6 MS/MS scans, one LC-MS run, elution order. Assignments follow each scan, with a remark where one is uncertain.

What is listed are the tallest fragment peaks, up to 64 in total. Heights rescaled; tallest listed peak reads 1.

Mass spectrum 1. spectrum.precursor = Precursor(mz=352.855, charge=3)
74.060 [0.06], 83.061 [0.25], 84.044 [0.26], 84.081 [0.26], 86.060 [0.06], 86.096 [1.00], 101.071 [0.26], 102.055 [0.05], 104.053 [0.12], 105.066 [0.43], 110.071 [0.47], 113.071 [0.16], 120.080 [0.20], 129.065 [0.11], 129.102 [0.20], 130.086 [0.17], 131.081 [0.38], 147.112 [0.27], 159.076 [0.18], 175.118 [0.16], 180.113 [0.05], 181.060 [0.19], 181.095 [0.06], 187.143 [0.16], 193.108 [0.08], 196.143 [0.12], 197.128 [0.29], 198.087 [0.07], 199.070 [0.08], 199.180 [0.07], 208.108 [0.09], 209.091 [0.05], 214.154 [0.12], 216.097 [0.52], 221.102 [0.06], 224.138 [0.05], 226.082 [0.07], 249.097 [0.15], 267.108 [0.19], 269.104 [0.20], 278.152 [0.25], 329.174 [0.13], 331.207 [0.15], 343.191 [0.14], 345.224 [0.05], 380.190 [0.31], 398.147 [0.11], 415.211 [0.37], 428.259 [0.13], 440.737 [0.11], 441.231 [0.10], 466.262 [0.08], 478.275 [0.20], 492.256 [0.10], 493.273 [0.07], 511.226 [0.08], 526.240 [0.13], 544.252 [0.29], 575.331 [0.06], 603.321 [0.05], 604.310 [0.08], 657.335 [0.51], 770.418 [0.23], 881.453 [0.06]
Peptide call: ASQILEHMK (confident)
Modifications: none; Measured neutral mass: 1055.543 Da; Order not shown by the fragments: A1-S2
Ions assigned: 147.112 = y1, 74.060 = y1++, 278.152 = y2, 415.211 = y3, 208.108 = y3++, 544.252 = y4, 657.335 = y5, 329.174 = y5++, 770.418 = y6, 159.076 = b2, 129.102 = y1-H2O, 130.086 = y1-NH3, 526.240 = y4-H2O, 881.453 = y7-NH3, 440.737 = y7-H2O++, 441.231 = y7-NH3++, 131.081 = a2, 198.087 = int SQ-H2O, 216.097 = int SQ, 249.097 = int EH-H2O, 267.108 = int EH, 269.104 = int HM, 380.190 = int LEH, 398.147 = int EHM, 493.273 = int ILEH, 84.044 = immonium E-H2O, 84.081 = immonium K-NH3, 86.096 = immonium L/I, 101.071 = immonium Q, 102.055 = immonium E, 104.053 = immonium M, 110.071 = immonium H

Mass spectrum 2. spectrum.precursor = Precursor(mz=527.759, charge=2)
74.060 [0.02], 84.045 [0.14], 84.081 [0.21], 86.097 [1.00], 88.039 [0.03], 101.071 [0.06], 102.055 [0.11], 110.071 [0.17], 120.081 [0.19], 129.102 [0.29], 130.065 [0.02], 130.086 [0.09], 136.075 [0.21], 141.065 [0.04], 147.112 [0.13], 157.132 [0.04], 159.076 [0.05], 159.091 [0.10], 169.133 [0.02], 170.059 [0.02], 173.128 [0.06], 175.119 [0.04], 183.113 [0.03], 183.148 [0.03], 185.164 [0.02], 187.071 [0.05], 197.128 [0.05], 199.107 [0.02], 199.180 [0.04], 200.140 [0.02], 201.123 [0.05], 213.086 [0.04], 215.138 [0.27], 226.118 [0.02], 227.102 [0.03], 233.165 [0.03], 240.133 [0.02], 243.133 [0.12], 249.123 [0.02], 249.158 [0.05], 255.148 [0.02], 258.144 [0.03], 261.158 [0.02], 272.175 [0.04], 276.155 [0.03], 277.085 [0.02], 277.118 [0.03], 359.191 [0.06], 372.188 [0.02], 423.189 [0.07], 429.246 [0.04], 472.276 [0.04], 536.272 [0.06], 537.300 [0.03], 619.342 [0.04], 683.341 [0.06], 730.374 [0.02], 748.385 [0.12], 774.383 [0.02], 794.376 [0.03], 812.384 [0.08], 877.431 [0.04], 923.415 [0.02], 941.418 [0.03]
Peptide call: LEEFLM(+15.99)EK (confident)
Modifications: oxidation on M6; Measured neutral mass: 1053.503 Da; Order not shown by the fragments: none
Ions assigned: 147.112 = y1, 276.155 = y2, 423.189 = y3, 536.272 = y4, 683.341 = y5, 812.384 = y6, 941.418 = y7, 243.133 = b2, 129.102 = y1-H2O, 130.086 = y1-NH3, 258.144 = y2-H2O, 359.191 = y3-CH4SO, 472.276 = y4-CH4SO, 619.342 = y5-CH4SO, 748.385 = y6-CH4SO, 794.376 = y6-H2O, 877.431 = y7-CH4SO, 923.415 = y7-H2O, 215.138 = a2, 233.165 = int FL-CO, 249.123 = int EF-CO, 261.158 = int FL, 277.085 = int M(+15.99)E, 277.118 = int EF, 84.045 = immonium E-H2O, 84.081 = immonium K-NH3, 86.097 = immonium L/I, 102.055 = immonium E, 120.081 = immonium F

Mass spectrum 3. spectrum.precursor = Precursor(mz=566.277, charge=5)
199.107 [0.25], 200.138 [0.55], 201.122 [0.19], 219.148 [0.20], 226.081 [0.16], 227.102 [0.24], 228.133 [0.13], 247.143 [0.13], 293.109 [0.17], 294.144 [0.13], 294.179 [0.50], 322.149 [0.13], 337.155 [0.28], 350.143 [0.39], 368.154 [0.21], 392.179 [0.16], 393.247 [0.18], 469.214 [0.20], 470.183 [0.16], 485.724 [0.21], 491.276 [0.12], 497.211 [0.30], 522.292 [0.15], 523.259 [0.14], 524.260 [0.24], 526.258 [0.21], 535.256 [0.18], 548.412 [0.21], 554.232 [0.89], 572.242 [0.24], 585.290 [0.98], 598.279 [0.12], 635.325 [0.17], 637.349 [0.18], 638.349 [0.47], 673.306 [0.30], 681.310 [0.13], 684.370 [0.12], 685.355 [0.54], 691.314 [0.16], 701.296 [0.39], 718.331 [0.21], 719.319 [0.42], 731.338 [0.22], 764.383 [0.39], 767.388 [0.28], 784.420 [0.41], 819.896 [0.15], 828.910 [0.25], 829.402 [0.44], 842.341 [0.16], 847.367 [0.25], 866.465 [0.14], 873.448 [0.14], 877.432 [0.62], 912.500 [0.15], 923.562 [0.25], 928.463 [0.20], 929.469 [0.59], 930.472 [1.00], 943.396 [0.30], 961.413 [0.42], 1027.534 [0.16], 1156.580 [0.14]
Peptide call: ETHFGFQNIPENEKEDKVYEVFK (confident)
Modifications: none; Measured neutral mass: 2826.349 Da; Order not shown by the fragments: E1-H3, F4-G5, F6-Q7, N12-K14, D16-K17, F22-K23
Ions assigned: 294.179 = y2, 393.247 = y3, 522.292 = y4, 685.355 = y5, 784.420 = y6, 1027.534 = y8, 1156.580 = y9, 764.383 = y12++, 828.910 = y13++, 877.432 = y14++, 585.290 = y14+++, 368.154 = b3, 572.242 = b5, 847.367 = b7, 961.413 = b8, 767.388 = y6-NH3, 819.896 = y13-H2O++, 350.143 = b3-H2O, 497.211 = b4-H2O, 554.232 = b5-H2O, 701.296 = b6-H2O, 943.396 = b8-H2O, 199.107 = int PE-CO, 200.138 = int NI-CO, 219.148 = int VF-CO, 227.102 = int PE, 228.133 = int NI, 247.143 = int VF, 293.109 = int YE, 392.179 = int VYE, 470.183 = int PENE, 598.279 = int PENEK

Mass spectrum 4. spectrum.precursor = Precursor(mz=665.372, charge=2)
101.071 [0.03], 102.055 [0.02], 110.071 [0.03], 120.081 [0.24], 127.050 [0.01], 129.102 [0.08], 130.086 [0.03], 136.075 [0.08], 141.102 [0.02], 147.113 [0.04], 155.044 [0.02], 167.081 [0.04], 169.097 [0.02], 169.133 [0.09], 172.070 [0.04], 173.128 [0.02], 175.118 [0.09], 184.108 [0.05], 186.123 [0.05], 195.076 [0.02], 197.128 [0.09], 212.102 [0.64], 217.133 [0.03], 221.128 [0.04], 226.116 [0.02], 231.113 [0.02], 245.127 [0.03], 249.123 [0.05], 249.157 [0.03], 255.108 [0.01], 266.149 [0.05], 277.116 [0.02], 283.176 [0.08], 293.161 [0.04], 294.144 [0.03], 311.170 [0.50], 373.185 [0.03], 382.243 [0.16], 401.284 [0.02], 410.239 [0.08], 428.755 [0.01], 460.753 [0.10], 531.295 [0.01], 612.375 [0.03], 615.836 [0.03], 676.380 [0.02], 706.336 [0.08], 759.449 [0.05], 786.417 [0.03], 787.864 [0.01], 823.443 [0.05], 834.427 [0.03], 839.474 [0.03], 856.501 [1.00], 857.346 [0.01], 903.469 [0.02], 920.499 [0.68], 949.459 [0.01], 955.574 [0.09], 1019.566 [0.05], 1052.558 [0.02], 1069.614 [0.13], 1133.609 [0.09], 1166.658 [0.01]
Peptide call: VPNVPFQM(+15.99)LLR (confident)
Modifications: oxidation on M8; Measured neutral mass: 1328.729 Da; Order not shown by the fragments: Q7-M8
Ions assigned: 175.118 = y1, 401.284 = y3, 676.380 = y5, 823.443 = y6, 920.499 = y7, 460.753 = y7++, 1019.566 = y8, 1133.609 = y9, 615.836 = y10++, 197.128 = b2, 311.170 = b3, 410.239 = b4, 531.295 = y4-NH3, 759.449 = y6-CH4SO, 856.501 = y7-CH4SO, 903.469 = y7-NH3, 428.755 = y7-CH4SO++, 955.574 = y8-CH4SO, 1069.614 = y9-CH4SO, 1166.658 = y10-CH4SO, 293.161 = b3-H2O, 294.144 = b3-NH3, 169.133 = a2, 283.176 = a3, 382.243 = a4, 184.108 = int PN-CO, 212.102 = int PN, 217.133 = int PF-CO, 245.127 = int PF, 373.185 = int PFQ, 101.071 = immonium Q, 120.081 = immonium F

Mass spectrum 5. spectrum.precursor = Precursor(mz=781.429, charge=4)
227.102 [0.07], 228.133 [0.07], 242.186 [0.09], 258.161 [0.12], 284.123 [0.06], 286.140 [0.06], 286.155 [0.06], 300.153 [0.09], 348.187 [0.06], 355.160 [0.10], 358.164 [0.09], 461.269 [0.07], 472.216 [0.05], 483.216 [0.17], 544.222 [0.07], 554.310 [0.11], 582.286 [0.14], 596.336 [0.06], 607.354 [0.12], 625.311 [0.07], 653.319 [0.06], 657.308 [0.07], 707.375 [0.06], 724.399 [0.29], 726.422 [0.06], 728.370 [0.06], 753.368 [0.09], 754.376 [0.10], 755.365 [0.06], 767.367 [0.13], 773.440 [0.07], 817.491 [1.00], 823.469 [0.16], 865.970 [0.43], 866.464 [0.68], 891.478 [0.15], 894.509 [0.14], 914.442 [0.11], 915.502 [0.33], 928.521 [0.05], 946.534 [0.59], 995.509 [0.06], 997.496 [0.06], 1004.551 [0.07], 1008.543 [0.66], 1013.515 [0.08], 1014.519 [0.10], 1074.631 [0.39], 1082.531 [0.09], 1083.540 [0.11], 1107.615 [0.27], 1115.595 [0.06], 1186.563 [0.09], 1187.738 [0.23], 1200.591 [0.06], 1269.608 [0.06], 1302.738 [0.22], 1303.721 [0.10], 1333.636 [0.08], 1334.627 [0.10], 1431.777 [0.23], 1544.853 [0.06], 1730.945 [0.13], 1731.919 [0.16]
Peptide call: KIPEGAQVANVWVGEIEDLKEPITAFIR (confident)
Modifications: none; Measured neutral mass: 3121.687 Da; Order not shown by the fragments: K1-I2, P3-A6, G14-E15, D18-L19, P22-I23, T24-R28
Ions assigned: 607.354 = y5, 817.491 = y7, 946.534 = y8, 1074.631 = y9, 1302.738 = y11, 1431.777 = y12, 1544.853 = y13, 1730.945 = y15, 865.970 = y15++, 915.502 = y16++, 242.186 = b2, 596.336 = b6, 724.399 = b7, 823.469 = b8, 894.509 = b9, 1008.543 = b10, 1107.615 = b11, 554.310 = b11++, 928.521 = y8-H2O, 707.375 = b7-NH3, 227.102 = int PE, 228.133 = int QV, 258.161 = int VW-CO, 284.123 = int PEG, 286.140 = int VGE, 286.155 = int VW, 300.153 = int GEI, 355.160 = int PEGA, 472.216 = int WVGE, 483.216 = int PEGAQ, 582.286 = int PEGAQV, 866.464 = y15++ isotope

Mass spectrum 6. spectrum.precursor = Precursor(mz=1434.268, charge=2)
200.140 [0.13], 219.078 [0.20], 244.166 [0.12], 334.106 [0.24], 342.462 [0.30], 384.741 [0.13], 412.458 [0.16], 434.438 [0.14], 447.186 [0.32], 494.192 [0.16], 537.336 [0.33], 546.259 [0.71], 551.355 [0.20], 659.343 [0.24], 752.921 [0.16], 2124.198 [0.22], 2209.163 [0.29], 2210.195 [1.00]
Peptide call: M(+15.99)ADLVIPGGILVITSPYTFLEEFTPK (possible)
Measured neutral mass: 2866.521 Da
Ions assigned: 244.166 = y2, 2209.163 = y20, 219.078 = b2, 334.106 = b3, 447.186 = b4, 546.259 = b5, 659.343 = b6, 537.336 = int PGGILV

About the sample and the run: Sample source (organism): Mytilus edulis. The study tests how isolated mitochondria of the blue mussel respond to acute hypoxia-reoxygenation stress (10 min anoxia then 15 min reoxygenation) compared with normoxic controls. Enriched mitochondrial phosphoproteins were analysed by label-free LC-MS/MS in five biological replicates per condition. Conditions of this sample: material: digestive gland mitochondria; extract: phosphoprotein enrichment; treatment: hypoxia-reoxygenation (10 min anoxia, 15 min reoxygenation). Cleaved with trypsin. Spectrometer: Q Exactive.